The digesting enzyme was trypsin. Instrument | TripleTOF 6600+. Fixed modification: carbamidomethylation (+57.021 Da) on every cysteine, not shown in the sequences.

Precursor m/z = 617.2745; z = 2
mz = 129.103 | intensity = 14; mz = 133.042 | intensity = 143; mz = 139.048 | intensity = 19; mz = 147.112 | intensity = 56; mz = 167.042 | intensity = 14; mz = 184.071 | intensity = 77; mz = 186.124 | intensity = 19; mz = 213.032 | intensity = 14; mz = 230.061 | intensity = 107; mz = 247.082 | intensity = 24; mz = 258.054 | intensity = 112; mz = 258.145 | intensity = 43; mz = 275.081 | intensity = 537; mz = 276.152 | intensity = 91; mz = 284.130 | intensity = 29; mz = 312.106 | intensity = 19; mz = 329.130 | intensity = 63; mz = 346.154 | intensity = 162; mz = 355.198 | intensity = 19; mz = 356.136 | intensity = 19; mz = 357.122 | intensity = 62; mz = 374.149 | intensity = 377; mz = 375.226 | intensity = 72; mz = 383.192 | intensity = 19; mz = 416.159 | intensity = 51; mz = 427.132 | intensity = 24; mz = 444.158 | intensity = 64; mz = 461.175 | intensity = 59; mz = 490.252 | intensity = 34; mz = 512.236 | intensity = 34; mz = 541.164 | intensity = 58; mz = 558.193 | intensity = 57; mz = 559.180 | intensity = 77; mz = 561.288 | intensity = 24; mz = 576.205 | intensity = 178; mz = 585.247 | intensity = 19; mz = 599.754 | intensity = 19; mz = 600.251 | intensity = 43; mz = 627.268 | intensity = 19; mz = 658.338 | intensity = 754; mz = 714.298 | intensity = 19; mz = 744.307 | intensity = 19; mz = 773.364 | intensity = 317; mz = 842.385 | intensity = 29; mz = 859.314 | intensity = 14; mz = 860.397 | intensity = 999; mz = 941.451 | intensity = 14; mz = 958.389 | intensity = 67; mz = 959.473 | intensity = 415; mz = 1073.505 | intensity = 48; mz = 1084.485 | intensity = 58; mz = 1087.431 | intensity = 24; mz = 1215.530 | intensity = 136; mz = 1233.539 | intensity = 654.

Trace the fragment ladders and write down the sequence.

The precursor, m/z 617.2745 with charge state 2+, has neutral mass 1232.534 Da.

y ions, from the C-terminus, starting at water plus a proton (19.018):
y1 147.112: +128.094 = K
y2 276.152: +129.040 = E
y3 375.226: +99.074 = V
y4 490.252: +115.026 = D
y5 561.288: +71.036 = A
y6 658.338: +97.050 = P
y7 773.364: +115.026 = D
y8 860.397: +87.033 = S
y9 959.473: +99.076 = V
y10 1073.505: +114.032 = N
Remainder from the last y ion to MH+: 160.04 = C(+57.02)

The b ions, taken from the N-terminus, build up from a proton (1.007):
b2 275.081: +274.074 = possibly C(+57.02) + N
b3 374.149: +99.068 = V
b4 461.175: +87.026 = S
b5 576.205: +115.030 = D
b7 744.307: +168.102 = possibly A + P
b9 958.389: +214.082 = possibly D + V
b10 1087.431: +129.042 = E
Subtracting water and the last b ion from MH+: 128.10 = K

For the matched peptide, CNVSDPADVEK, the calculated mass is 1232.534 Da.

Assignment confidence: 99%
Identified fragments: 129.103 is y1-H2O+, 133.042 is a1+, 147.112 is y1+, 247.082 is a2+, 258.054 is b2-NH3+, 258.145 is y2-H2O+, 275.081 is b2+, 276.152 is y2+, 346.154 is a3+, 356.136 is b3-H2O+, 357.122 is b3-NH3+, 374.149 is b3+, 375.226 is y3+, 383.192 is int. PADV, 444.158 is b4-NH3+, 461.175 is b4+, 490.252 is y4+, 512.236 is int. PADVE, 558.193 is b5-H2O+, 559.180 is b5-NH3+, 561.288 is y5+, 576.205 is b5+, 658.338 is y6+, 744.307 is b7+, 773.364 is y7+, 842.385 is y8-H2O+, 859.314 is b8+, 860.397 is y8+, 941.451 is y9-H2O+, 958.389 is b9+, 959.473 is y9+, 1073.505 is y10+, 1087.431 is b10+, 1233.539 is precursor+